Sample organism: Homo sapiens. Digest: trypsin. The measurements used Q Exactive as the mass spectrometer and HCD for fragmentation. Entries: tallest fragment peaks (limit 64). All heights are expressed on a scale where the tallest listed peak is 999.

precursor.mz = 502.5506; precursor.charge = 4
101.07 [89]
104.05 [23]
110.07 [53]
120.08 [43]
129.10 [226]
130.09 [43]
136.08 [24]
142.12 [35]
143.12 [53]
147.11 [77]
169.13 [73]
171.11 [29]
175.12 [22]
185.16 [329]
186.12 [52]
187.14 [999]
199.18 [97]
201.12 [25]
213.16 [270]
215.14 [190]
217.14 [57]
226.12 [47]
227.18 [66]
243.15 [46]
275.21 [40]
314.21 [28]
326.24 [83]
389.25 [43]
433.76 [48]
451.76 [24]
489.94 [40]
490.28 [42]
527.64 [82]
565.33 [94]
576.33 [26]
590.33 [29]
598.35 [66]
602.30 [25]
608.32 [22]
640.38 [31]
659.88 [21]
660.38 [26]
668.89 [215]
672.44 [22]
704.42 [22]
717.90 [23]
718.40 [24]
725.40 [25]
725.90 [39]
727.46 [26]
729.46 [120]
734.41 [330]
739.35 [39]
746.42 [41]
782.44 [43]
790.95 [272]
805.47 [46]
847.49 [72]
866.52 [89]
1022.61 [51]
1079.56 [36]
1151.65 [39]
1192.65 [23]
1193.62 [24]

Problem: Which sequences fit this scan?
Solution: TLVLLMGKEGVHGGLINKK
Match confidence: 99%
Close rivals: none in contention

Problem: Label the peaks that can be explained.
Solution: a2+ 187.14; y14++ 734.41; internal LV-CO 185.16; y15++ 790.95; internal LV 213.16; y1-H2O+ 129.10; y13++ 668.89; b2+ 215.14; y7+ 729.46; internal LL-CO 199.18; y16+++ 565.33; y8+ 866.52; internal LVL 326.24; y15+++ 527.64; y1+ 147.11; y16++ 847.49; internal LL 227.18; y17+++ 598.35; imm(H) 110.07; internal GL-CO 143.12; internal GK 186.12; y10+ 1022.61; y8++ 433.76; internal NK 243.15; y1-NH3+ 130.09; y15-NH3++ 782.44; y3+ 389.25; y14+++ iso1 490.28; y2+ 275.21; y14+++ 489.94; y11+ 1151.65; y14-NH3++ 725.90; y12++ 640.38; internal GL 171.11; b3+ 314.21; y13-NH3++ 660.38; y11++ 576.33; y14-H2O++ 725.40; imm(M) 104.05; y6+ 672.44; y13-H2O++ 659.88